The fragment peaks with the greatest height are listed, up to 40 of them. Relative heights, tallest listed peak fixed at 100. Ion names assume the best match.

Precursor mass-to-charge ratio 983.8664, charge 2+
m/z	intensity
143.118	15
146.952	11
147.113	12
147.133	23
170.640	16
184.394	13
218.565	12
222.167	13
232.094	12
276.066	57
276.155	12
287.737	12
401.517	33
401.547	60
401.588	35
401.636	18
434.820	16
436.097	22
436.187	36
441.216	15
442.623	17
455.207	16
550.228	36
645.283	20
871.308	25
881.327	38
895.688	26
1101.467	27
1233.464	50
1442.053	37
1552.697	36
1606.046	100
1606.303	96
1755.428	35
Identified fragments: {"y1 +K": 147.113, "y2 +E": 276.155, "y3 +C(cam)": 436.187, "y4 +N": 550.228, "y7 +C(cam)GN": 881.327, "y10 +HNT": 1233.464, "b7": 871.308, "a2": 143.118, "int C(cam)DC(cam)": 436.097}
Candidate: AVC(cam)DC(cam)QHNTC(cam)GNNC(cam)EK
Estimated confidence: 0.90
Modifications: carbamidomethylation on C3, carbamidomethylation on C5, carbamidomethylation on C10 and carbamidomethylation on C14; Theoretical neutral mass: 1965.7186 Da; Precursor error: -0.2 ppm; Matched intensity: 24%; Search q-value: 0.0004; Protein's organism: Schistosoma mansoni; Observed mass: 1965.718 Da; Order not fixed by the main ion series: A1-Q6, N8-T9, C10-N12

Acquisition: The sample analysed here came from Schistosoma mansoni. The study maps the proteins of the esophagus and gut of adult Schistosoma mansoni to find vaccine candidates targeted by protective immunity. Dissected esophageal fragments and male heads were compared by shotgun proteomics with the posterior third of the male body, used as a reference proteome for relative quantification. Sample conditions: material: esophageal fragment; time: adult, 45 days after mouse infection. The protease here was trypsin.